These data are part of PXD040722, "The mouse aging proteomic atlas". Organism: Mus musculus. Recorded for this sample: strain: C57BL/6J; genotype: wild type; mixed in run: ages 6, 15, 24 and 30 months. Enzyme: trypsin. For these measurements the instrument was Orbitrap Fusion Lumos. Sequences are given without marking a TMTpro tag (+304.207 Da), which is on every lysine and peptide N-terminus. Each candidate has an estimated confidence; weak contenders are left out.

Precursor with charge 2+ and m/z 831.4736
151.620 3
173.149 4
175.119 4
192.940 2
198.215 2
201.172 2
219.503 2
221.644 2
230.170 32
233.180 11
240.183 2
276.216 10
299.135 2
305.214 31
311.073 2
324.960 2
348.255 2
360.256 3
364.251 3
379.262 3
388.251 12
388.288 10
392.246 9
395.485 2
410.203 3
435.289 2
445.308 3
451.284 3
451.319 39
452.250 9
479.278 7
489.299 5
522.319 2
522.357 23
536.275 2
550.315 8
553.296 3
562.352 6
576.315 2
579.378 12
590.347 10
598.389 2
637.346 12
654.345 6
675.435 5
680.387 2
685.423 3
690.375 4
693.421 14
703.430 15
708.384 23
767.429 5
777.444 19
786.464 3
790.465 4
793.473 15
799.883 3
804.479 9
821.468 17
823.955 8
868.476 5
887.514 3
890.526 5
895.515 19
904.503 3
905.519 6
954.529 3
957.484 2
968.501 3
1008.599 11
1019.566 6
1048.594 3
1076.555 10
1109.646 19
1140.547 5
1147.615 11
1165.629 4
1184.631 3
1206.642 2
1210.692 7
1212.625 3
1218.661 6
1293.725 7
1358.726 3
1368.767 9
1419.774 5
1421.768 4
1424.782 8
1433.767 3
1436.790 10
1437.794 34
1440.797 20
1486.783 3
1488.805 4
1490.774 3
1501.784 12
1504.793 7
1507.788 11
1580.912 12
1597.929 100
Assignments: 451.319: y1 | 579.378: y2 | 693.421: y3 | 895.515: y5 | 1008.599: y6 | 1109.646: y7 | 1210.692: y8 | 452.250: b1 | 553.296: b2 | 654.345: b3 | 767.429: b4 | 868.476: b5 | 562.352: y2-NH3 | 777.444: y4-NH3 | 489.299: b2-CH4SO | 590.347: b3-CH4SO | 703.430: b4-CH4SO | 804.479: b5-CH4SO | 1019.566: b7-CH4SO | 305.214: tag ion
Assignment: M(ox)TTLTTNQK (confidence 0.99)
PTMs: oxidation on M1; Bond coverage: 8 of 8; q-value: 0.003; Measured neutral mass: 1660.933 Da; Order not fixed by the main ion series: none